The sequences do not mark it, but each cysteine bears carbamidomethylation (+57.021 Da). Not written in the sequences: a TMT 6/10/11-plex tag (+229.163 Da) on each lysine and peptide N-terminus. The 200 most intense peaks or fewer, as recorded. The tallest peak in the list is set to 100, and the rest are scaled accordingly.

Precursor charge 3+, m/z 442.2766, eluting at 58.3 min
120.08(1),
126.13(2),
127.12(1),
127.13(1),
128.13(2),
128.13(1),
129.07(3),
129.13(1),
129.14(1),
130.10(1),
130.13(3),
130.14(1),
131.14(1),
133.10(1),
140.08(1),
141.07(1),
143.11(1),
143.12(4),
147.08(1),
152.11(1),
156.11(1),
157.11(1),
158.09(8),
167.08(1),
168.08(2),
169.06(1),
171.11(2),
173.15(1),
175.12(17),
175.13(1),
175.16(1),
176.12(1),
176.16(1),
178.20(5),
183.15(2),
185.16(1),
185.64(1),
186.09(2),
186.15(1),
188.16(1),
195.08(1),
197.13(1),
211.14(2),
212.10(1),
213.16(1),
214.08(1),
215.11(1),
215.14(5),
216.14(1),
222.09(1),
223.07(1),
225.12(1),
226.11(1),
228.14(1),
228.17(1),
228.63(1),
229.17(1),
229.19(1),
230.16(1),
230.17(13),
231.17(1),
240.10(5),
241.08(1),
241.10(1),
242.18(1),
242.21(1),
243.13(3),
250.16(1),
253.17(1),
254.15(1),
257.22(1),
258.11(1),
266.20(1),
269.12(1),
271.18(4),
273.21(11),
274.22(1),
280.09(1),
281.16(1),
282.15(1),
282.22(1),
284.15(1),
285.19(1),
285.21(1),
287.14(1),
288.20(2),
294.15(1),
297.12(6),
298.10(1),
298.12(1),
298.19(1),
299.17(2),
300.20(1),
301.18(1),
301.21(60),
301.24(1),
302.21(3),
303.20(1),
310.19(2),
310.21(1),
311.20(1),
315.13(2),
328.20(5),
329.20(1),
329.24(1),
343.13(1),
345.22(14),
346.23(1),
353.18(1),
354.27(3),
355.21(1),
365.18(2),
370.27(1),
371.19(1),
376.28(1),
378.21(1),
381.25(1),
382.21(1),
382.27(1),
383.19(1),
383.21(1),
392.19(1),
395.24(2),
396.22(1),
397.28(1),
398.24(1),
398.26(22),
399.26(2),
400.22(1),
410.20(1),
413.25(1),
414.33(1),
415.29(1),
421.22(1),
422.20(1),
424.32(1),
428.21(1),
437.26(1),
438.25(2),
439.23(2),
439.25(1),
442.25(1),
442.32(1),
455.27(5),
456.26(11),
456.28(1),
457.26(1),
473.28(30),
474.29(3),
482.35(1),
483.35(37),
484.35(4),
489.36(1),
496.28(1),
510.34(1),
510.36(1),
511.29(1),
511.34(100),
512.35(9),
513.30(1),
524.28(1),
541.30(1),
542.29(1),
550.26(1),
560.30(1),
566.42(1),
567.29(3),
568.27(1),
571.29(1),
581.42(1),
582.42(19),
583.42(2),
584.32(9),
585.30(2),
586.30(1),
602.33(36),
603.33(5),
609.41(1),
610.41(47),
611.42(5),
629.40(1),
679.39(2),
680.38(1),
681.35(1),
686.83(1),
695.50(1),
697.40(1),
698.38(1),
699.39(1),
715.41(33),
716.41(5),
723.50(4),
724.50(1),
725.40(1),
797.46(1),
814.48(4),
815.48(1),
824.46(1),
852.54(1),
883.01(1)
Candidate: APLVLEQGLR (secure, 99%)
Molecular formula: C57[13C]4H106N15[15N]O16; Calculated mass: 1323.8077 Da; Error: +0.2 ppm; Share of listed intensity explained: 88%; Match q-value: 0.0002; Order not fixed by the main ion series: none
Assignments:
mz,ion
175.12,y1+
288.20,y2+
345.22,y3+
473.28,y4+
602.33,y5+
715.41,y6+
814.48,y7+
301.21,b1+
398.26,b2+
511.34,b3+
610.41,b4+
723.50,b5+
852.54,b6+
157.11,y1-H2O+
158.09,y1-NH3+
271.18,y2-NH3+
328.20,y3-NH3+
455.27,y4-H2O+
456.26,y4-NH3+
228.63,y4-NH3++
584.32,y5-H2O+
585.30,y5-NH3+
697.40,y6-H2O+
698.38,y6-NH3+
797.46,y7-NH3+
273.21,a1+
370.27,a2+
483.35,a3+
582.42,a4+
695.50,a5+
143.12,GL-CO internal
171.11,GL internal
183.15,PL-CO internal
185.16,LV-CO internal
186.09,QG internal
211.14,PL internal
213.16,LV internal
215.14,LE-CO internal
225.12,LE-H2O internal
240.10,EQ-H2O internal
243.13,LE internal
258.11,EQ internal
297.12,EQG-H2O internal
299.17,QGL internal
310.21,PLV internal
315.13,EQG internal
353.18,LEQ-H2O internal
371.19,LEQ internal
428.21,LEQG internal
230.17,whole tag
126.13,tag reporter
127.12,tag reporter
127.13,tag reporter
128.13,tag reporter
128.13,tag reporter
129.13,tag reporter
129.14,tag reporter
130.13,tag reporter
130.14,tag reporter
131.14,tag reporter
176.12,y1+ isotope
216.14,LE-CO internal isotope
231.17,whole tag isotope
241.10,EQ-H2O internal isotope
274.22,a1+ isotope
298.12,EQG-H2O internal isotope
302.21,b1+ isotope
329.20,y3-NH3+ isotope
346.23,y3+ isotope
399.26,b2+ isotope
456.28,y4-H2O+ isotope
457.26,y4-NH3+ isotope
474.29,y4+ isotope
484.35,a3+ isotope
512.35,b3+ isotope
583.42,a4+ isotope
586.30,y5-NH3+ isotope
603.33,y5+ isotope
611.42,b4+ isotope
699.39,y6-NH3+ isotope
716.41,y6+ isotope
724.50,b5+ isotope
815.48,y7+ isotope

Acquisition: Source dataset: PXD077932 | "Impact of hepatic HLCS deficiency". The sample analysed here came from Mus musculus. Conditions of this sample: run type: fraction series; material: liver; genotype: Hlcs floxed; time: 24 h fasted; tmt mix: eGFP-injected control and iCre-injected Hlcs liver knockout; fraction: 6. The peptides come from proteins digested with trypsin. Spectra from Orbitrap Fusion Lumos, fragmentation method HCD.